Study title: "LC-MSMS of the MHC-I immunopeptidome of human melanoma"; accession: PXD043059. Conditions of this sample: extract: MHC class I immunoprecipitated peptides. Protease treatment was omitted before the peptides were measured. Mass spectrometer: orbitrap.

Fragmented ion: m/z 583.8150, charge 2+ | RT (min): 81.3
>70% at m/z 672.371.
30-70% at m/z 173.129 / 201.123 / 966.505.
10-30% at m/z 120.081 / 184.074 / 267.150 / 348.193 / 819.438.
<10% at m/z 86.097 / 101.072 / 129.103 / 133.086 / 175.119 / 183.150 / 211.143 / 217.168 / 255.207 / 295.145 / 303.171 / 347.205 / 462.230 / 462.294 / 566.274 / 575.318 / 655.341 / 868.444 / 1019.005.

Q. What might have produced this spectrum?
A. TVFFPLDTAR
Confidence: confident, 99%

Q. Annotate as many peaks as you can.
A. 86.097: imm(L/I), 120.081: imm(F), 173.129: a2, 175.119: y1, 183.150: internal PL-CO, 201.123: b2, 211.143: internal PL, 267.150: internal FF-CO, 295.145: internal FF, 347.205: y3, 348.193: b3, 462.230: y4, 575.318: y5, 655.341: y6-NH3, 672.371: y6, 819.438: y7, 966.505: y8

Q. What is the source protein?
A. Peroxisomal membrane protein PMP34 (SLC25A17, O43808), residues 25 to 34.

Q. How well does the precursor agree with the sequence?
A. Since the calculated m/z is 583.8139, the error works out to +2.0 ppm.

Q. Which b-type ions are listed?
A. b2 and b3.